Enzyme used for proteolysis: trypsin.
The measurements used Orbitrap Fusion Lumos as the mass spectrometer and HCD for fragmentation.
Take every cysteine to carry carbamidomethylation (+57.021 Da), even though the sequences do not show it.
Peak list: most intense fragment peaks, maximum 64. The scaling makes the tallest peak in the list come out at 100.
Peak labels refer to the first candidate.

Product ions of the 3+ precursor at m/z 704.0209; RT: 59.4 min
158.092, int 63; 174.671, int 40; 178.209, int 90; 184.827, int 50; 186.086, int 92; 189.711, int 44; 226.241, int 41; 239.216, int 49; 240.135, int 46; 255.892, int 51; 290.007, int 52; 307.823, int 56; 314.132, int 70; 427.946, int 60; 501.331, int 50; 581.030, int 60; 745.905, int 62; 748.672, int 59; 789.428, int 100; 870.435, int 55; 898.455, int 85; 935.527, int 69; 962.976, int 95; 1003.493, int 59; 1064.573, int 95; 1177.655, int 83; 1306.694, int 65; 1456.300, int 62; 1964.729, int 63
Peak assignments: y9 = 935.527; y10 +E = 1064.573; y11 +I = 1177.655; y12 +E = 1306.694; y14(2+) +LA = 745.905; y15(2+) +S = 789.428; y17(2+) +SM = 898.455; y18(2+) +E = 962.976; b2 +NA = 186.086; a2 = 158.092
Hits:
1. NAESMSLAEIENGIATFGKK (0.90)
Formula: C90H148N24O32S; Theoretical neutral mass: 2109.0412 Da; Precursor error: -0.2 ppm; Intensity explained: 43%; Stretches of unproven order: N1-A2, S4-M5, L7-A8, N12-K20